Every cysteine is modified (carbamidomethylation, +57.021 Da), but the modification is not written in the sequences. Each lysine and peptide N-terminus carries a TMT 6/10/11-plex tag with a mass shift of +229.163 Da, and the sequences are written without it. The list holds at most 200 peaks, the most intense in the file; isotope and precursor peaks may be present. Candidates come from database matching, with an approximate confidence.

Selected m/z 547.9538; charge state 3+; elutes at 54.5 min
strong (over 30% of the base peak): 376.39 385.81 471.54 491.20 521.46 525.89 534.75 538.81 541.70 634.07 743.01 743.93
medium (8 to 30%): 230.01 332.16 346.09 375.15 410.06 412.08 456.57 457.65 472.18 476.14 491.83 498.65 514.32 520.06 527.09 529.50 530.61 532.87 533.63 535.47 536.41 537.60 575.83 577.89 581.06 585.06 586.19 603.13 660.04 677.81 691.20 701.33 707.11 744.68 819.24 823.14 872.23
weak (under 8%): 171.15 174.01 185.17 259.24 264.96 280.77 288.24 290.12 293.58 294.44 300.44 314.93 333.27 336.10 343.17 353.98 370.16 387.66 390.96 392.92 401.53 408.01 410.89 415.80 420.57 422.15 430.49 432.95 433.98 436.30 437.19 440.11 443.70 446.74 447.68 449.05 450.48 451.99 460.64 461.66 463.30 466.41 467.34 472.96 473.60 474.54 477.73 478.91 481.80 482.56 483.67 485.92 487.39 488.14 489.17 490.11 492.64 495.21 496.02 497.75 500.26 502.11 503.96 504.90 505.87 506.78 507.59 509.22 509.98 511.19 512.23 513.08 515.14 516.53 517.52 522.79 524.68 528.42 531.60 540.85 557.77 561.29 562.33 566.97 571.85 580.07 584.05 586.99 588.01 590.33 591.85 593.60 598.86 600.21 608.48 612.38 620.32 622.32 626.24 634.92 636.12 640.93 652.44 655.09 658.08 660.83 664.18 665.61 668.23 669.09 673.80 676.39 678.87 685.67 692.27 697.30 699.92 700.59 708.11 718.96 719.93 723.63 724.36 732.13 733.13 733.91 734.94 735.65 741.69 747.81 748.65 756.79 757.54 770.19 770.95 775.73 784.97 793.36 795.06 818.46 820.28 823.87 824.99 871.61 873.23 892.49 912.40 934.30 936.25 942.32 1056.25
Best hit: M(ox)GSGIQYGDISLR 99%
Modified residues: oxidation on M1
Calculated mass: 1640.8395 Da
Precursor mass error: +0.0 ppm
Backbone bonds with an ion: 8 of 12
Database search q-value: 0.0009
From protein: Ras-related protein Rab-4B (Rab4b, Q91ZR1)
Protein positions: 183-195
Fragment assignments:
288.24 y2
375.15 y3
603.13 y5
412.08 y7^2+
476.14 y8^2+
532.87 y9^2+
691.20 b5
819.24 b6
410.06 b6^2+
491.83 b7^2+
520.06 b8^2+
577.89 b9^2+
634.07 b10^2+
677.81 b11^2+
586.19 y5-NH3
692.27 b5 isotope
820.28 b6 isotope

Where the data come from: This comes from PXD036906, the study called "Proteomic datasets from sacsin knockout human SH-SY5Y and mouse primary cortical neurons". Derived from Mus musculus. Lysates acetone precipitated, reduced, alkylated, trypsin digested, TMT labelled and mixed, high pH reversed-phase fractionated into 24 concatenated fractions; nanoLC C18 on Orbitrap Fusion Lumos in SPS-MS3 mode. Proteins were proteolysed with trypsin. Precursors were fragmented using CID. Fragment masses are of low resolution, good to about 0.5 m/z.